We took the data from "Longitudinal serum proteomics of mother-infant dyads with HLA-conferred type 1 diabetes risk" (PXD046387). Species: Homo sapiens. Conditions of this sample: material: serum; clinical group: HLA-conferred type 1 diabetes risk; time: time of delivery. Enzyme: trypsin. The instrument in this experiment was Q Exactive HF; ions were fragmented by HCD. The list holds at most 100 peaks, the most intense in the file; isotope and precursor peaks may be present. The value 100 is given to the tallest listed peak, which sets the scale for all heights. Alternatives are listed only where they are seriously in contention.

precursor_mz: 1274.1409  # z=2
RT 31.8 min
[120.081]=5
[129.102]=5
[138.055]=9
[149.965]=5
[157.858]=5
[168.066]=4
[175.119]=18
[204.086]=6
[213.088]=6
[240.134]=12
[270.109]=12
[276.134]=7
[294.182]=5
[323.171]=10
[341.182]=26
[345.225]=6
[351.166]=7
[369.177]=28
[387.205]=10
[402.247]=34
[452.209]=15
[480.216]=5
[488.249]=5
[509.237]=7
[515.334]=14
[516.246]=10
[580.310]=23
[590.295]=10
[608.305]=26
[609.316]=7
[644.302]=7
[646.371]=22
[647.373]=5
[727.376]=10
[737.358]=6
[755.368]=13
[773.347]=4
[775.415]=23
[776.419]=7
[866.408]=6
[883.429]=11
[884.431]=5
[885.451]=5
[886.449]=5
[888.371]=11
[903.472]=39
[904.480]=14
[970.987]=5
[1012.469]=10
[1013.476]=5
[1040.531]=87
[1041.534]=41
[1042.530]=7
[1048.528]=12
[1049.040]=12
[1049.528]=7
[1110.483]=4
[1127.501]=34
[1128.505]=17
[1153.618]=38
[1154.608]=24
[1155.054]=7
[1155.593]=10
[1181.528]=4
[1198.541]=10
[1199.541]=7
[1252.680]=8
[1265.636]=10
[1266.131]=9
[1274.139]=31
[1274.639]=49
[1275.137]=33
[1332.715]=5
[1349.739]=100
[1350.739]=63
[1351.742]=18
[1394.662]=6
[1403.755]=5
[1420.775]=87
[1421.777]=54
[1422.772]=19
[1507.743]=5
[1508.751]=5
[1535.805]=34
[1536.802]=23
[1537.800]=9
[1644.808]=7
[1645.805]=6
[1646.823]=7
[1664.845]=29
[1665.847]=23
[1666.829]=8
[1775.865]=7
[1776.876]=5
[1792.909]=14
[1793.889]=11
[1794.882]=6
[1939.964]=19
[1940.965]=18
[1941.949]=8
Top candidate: (-17.03)-QKPDGVFQEDAPVIHQEMIGGLR, 99%
Elemental formula: C112H175N31O35S; Share of listed intensity explained: 86%; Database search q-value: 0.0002; Species: Homo sapiens; Neutral mass: 2546.267 Da
Annotated peaks:
120.081 imm F
175.119 y1
213.088 internal-PD
240.134 b2
270.109 internal-PDG
276.134 internal-FQ
341.182 internal-KPD
345.225 y3
369.177 internal-PDGV
402.247 y4
509.237 b5
515.334 y5
516.246 internal-PDGVF
580.310 a6
590.295 b6-H2O
608.305 b6
644.302 internal-PDGVFQ
646.371 y6
647.373 y6 13C
727.376 a7
737.358 b7-H2O
755.368 b7
775.415 y7
776.419 y7 13C
866.408 b8-NH3
883.429 b8
884.431 b8 13C
886.449 y8-NH3
903.472 y8
904.480 y8 13C
1012.469 b9
1013.476 b9 13C
1040.531 y9
1041.534 y9 13C
1042.530 y9 13C2
1048.528 y19 2+
1110.483 b10-NH3
1127.501 b10
1128.505 b10 13C
1153.618 y10
1198.541 b11
1199.541 b11 13C
1252.680 y11
1265.636 precursor-NH3 2+
1266.131 precursor-NH3 2+ 13C
1274.139 precursor 2+
1274.639 precursor 2+ 13C
1275.137 precursor 2+ 13C2
1332.715 y12-NH3
1349.739 y12
1350.739 y12 13C
1351.742 y12 13C2
1394.662 b13
1403.755 y13-NH3
1420.775 y13
1421.777 y13 13C
1422.772 y13 13C2
1507.743 b14
1508.751 b14 13C
1535.805 y14
1536.802 y14 13C
1537.800 y14 13C2
1644.808 b15
1645.805 b15 13C
1646.823 y15-H2O
1664.845 y15
1665.847 y15 13C
1775.865 y16-NH3
1776.876 y16-NH3 13C
1792.909 y16
1939.964 y17
1940.965 y17 13C